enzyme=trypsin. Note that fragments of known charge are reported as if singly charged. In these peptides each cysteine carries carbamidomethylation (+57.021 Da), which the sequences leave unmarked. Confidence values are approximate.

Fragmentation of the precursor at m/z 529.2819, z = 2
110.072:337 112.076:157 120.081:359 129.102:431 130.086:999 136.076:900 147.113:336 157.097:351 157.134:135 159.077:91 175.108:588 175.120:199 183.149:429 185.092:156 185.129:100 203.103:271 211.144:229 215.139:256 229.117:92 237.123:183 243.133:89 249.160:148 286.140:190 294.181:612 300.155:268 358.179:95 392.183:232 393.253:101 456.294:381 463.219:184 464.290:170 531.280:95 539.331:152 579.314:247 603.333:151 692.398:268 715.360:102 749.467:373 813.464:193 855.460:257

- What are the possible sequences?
  1. TTYLDAVFK (near certain)

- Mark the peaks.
  130.086 -> y_1-NH3; 136.076 -> Y immonium; 294.181 -> y_2; 175.108 -> a_2; 129.102 -> y_1-H2O; 120.081 -> F immonium; 147.113 -> y_1; 203.103 -> b_2; 300.155 -> internal-LDA; 692.398 -> y_6; 855.460 -> y_7; 579.314 -> y_5; 392.183 -> internal-YLD; 286.140 -> internal-DAV; 463.219 -> internal-YLDA; 464.290 -> y_4; 185.092 -> b_2-H2O; 393.253 -> y_3; 229.117 -> internal-LD